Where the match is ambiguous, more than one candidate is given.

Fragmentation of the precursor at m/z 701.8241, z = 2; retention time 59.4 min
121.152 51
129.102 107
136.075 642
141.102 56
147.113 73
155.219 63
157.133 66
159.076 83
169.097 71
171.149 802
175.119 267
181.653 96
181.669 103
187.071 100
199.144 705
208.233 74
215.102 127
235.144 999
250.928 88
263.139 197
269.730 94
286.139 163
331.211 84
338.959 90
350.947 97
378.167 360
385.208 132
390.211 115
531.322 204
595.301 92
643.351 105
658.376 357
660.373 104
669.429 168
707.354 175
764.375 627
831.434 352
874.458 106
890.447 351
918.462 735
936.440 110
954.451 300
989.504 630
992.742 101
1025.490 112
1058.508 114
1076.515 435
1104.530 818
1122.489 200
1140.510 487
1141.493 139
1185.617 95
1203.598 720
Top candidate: YVDAW(+3.99)GGM(+15.99)IQSR
ID confidence: 0.90
Formula: C60H91N17O20S; Calculated monoisotopic mass: 1401.6347 Da; Precursor error: -0.8 ppm; Backbone bonds with an ion: 8 of 11; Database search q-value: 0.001; Source protein: Aldo-keto reductase Rv2971 (Rv2971, P9WQA5); Location: 124-135; Taxon: Mycobacterium tuberculosis; Measured neutral mass: 1401.634 Da; Order taken from the database: Y1-V2, G7-I9
Assigned peaks:
m/z 136.075: immonium Y
m/z 175.119: y1
m/z 235.144: a2
m/z 263.139: b2
m/z 286.139: VDA internal
m/z 378.167: b3
m/z 390.211: y3
m/z 643.351: y6-CH4SO
m/z 707.354: y6
m/z 764.375: y7
m/z 890.447: y8-CH4SO
m/z 936.440: y8-H2O
m/z 954.451: y8
m/z 1025.490: y9
m/z 1076.515: y10-CH4SO
m/z 1140.510: y10
m/z 1141.493: b10

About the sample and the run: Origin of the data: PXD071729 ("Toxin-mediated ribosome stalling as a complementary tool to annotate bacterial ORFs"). Sample from Mycobacterium tuberculosis H37Rv. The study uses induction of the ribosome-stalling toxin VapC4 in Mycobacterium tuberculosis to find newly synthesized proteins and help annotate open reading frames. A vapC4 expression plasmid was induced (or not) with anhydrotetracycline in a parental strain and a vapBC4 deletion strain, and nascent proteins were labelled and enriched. Digestion enzyme: trypsin. Instrument = Orbitrap Eclipse.